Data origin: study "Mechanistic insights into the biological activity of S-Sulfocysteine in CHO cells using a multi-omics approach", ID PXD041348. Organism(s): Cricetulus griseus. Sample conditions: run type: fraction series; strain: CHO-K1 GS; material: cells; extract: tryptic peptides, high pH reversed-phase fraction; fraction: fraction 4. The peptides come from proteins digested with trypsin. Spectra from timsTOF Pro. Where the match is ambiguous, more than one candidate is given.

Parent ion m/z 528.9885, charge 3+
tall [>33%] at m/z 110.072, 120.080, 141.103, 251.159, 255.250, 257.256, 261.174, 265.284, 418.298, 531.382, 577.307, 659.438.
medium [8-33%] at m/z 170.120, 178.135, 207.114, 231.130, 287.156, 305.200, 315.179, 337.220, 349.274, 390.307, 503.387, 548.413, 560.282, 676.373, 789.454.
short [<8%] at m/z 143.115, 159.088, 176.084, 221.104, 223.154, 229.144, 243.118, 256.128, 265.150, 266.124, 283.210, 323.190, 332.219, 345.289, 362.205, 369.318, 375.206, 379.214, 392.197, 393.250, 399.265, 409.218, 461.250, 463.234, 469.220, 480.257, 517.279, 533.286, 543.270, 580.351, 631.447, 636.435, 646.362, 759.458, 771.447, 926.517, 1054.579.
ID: (+304.21)-IIQHLVPASFR (0.99)
PTMs: a TMTpro tag on the N-terminus | Chemical formula: C68[13C]7H122N18[15N]2O17 | Monoisotopic mass: 1583.9472 Da | Matched intensity: 42% | Cleavages seen: 8 of 10 | Measured neutral mass: 1583.944 Da | Residues the ladder does not order: S9-R11
Labelled peaks: 409.218 (y3) | 480.257 (y4) | 577.307 (y5) | 676.373 (y6) | 789.454 (y7) | 926.517 (y8) | 1054.579 (y9) | 418.298 (b1) | 531.382 (b2) | 659.438 (b3) | 392.197 (y3-NH3) | 463.234 (y4-NH3) | 560.282 (y5-NH3) | 771.447 (y7-H2O) | 580.351 (b8-NH3 2+) | 390.307 (a1) | 503.387 (a2) | 631.447 (a3) | 256.128 (internal-PAS) | 266.124 (internal-QH) | 110.072 (H immonium) | 120.080 (F immonium)